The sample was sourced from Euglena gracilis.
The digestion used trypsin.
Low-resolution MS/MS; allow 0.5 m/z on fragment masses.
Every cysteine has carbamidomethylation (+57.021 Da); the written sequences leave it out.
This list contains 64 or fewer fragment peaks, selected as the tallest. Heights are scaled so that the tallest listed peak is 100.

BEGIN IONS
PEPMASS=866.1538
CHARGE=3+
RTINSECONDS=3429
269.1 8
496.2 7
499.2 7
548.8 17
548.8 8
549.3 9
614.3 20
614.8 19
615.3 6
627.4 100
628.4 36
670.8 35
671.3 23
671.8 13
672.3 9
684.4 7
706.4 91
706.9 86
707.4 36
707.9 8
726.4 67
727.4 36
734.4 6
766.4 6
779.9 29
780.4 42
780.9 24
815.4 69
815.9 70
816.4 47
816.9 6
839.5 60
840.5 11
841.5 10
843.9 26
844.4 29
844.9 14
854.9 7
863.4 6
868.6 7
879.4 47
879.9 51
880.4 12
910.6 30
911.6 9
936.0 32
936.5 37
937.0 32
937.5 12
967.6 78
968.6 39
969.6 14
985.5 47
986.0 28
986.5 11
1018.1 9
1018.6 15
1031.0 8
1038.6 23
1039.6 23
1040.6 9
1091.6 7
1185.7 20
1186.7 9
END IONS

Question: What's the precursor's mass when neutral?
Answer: 2595.440 Da = 3 × (m/z − 1.00728).

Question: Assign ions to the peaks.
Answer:
  627.4 y5
  726.4 y6 +V
  839.5 y7 +L
  910.6 y8 +A
  967.6 y9 +G
  1038.6 y10 +A
  1185.7 y11 +F
  1018.6 y19++
  1091.6 y20++ +F
  548.8 b10++
  614.3 b11++ +M
  670.8 b12++ +L
  706.4 b13++ +A
  780.4 b14++ +F
  815.9 b15++ +A
  844.4 b16++ +G
  879.9 b17++ +A
  936.5 b18++ +L
  985.5 b19++ +V
  628.4 y5 isotope
  727.4 y6 isotope
  840.5 y7 isotope
  911.6 y8 isotope
  968.6 y9 isotope
  1186.7 y11 isotope

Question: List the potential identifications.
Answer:
1. VSEVFHGRLAMLAFAGALVPELLR	99%

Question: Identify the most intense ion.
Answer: m/z 627.4 represents y5, namely the last 5 residues (PELLR), charge 1+.

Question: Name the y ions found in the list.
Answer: y5, y6, y7, y8, y9, y10, y11, y19 and y20.

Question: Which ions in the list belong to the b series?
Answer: b10, b11, b12, b13, b14, b15, b16, b17, b18 and b19.

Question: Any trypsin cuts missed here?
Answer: After R8; 1 in total.